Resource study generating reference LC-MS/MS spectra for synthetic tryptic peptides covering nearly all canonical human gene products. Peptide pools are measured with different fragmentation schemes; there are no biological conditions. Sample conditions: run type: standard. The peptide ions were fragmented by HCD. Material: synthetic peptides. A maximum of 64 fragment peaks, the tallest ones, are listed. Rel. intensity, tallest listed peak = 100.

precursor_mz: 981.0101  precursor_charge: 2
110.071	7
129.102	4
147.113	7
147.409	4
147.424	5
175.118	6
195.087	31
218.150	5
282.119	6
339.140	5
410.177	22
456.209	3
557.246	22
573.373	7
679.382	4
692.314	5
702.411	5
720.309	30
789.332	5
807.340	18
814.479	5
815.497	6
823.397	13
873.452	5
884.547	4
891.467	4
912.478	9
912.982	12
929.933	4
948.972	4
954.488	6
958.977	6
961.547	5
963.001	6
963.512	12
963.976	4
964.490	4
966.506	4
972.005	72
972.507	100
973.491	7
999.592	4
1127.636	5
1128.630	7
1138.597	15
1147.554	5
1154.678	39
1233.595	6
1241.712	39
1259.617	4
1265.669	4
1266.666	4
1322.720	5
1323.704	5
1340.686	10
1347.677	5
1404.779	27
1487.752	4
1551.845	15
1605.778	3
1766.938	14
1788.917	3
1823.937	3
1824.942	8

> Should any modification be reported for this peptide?
None to report.

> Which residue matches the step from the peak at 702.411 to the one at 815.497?
Gap of 113.086 observed, consistent with residue mass 113.084 for leucine or isoleucine (L/I).

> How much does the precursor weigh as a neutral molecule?
Result 1960.006 Da; calc: (m/z − 1.00728) × 2.

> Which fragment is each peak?
110.071: immonium H, 175.118: y1+, 195.087: b2+, 282.119: b3+, 339.140: b4+, 410.177: b5+, 557.246: b6+, 573.373: y5+, 692.314: a7+, 702.411: y6+, 720.309: b7+, 789.332: b8-H2O+, 807.340: b8+, 815.497: y7+, 912.478: y17++, 912.982: y17++ 13C, 972.005: precursor-H2O++, 972.507: precursor-NH3++, 1154.678: y10+, 1241.712: y11+, 1259.617: b12+, 1404.779: y12+, 1551.845: y13+, 1766.938: y16+, 1823.937: y17+

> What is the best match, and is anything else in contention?
HGSGAFYSPELLEALTLR
Confidence in the match: 0.99
Competing matches: none found

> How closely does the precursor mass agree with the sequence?
Expected m/z 981.0100; deviation +0.1 ppm.

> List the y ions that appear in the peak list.
y1, y5, y6, y7, y10, y11, y12, y13, y16 and y17.